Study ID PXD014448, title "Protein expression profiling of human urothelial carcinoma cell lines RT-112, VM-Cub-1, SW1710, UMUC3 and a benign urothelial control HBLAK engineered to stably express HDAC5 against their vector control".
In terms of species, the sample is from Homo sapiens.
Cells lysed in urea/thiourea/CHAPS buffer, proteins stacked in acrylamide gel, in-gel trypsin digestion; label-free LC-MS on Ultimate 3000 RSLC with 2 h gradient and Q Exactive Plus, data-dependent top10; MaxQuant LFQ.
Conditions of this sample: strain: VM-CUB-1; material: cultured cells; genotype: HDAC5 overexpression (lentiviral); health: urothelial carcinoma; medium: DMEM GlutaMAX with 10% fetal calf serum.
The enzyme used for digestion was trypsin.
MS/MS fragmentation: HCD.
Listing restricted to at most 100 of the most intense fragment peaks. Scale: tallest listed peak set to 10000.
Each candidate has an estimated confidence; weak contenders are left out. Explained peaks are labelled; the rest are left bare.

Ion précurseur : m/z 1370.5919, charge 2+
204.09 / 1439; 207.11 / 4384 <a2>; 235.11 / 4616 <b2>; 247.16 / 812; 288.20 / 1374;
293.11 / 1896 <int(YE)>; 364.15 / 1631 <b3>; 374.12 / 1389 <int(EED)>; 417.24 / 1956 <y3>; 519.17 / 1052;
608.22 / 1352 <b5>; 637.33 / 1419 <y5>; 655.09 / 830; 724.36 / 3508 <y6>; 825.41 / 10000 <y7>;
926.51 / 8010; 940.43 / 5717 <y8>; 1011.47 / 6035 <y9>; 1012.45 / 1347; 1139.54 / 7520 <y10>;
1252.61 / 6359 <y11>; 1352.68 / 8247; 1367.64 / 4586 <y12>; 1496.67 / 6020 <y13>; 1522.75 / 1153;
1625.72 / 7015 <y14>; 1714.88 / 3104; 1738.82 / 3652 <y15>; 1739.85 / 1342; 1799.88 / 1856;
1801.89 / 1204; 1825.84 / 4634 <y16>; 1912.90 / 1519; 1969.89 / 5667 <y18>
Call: AYEEDYGSSLEEDIQADTSGYLER
Reliability: 99%
Close rivals: none
Mods: none
Molecular formula: C116H170N28O49
Calculated monoisotopic mass: 2739.1671 Da
Error: +0.8 ppm
Backbone bonds with an ion: 17 of 23
Precursor neutral mass: 2739.169 Da
Residues the ladder does not order: A1-Y2, E4-D5, G7-S8, G20-Y21, L22-R24